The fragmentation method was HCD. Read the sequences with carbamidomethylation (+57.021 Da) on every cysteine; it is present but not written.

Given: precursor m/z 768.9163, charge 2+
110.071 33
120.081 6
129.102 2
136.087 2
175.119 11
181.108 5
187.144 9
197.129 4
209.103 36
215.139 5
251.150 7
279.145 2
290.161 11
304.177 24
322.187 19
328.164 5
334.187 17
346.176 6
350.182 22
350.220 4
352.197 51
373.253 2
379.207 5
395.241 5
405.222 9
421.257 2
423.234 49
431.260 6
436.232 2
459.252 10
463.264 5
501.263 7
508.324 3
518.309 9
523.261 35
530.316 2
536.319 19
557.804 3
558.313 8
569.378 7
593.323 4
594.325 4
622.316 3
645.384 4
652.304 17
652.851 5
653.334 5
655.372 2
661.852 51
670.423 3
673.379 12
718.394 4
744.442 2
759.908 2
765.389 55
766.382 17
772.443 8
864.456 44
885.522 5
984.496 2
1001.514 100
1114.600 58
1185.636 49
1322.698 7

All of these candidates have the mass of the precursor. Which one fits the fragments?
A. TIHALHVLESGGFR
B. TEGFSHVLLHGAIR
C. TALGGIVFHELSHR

A

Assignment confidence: secure, 99%
What each peak is: 110.071 is immonium H; 120.081 is immonium F; 175.119 is y1; 181.108 is int(HA-CO); 187.144 is a2; 197.129 is b2-H2O; 209.103 is int(HA); 215.139 is b2; 251.150 is int(IH); 304.177 is y2-H2O; 322.187 is y2; 334.187 is b3-H2O; 350.220 is int(LHV); 352.197 is b3; 379.207 is y3; 395.241 is a4; 405.222 is b4-H2O; 421.257 is int(ALHV); 423.234 is b4; 436.232 is y4; 501.263 is y9 2+; 508.324 is a5; 518.309 is b5-H2O; 523.261 is y5; 536.319 is b5; 557.804 is y10 2+; 593.323 is y11 2+; 645.384 is a6; 652.304 is y6; 652.851 is y12-H2O 2+; 653.334 is y12-NH3 2+; 655.372 is b6-H2O; 661.852 is y12 2+; 673.379 is b6; 718.394 is y13 2+; 759.908 is precursor-H2O 2+; 765.389 is y7; 772.443 is b7; 864.456 is y8; 885.522 is b8; 984.496 is y9-NH3; 1001.514 is y9; 1114.600 is y10; 1185.636 is y11; 1322.698 is y12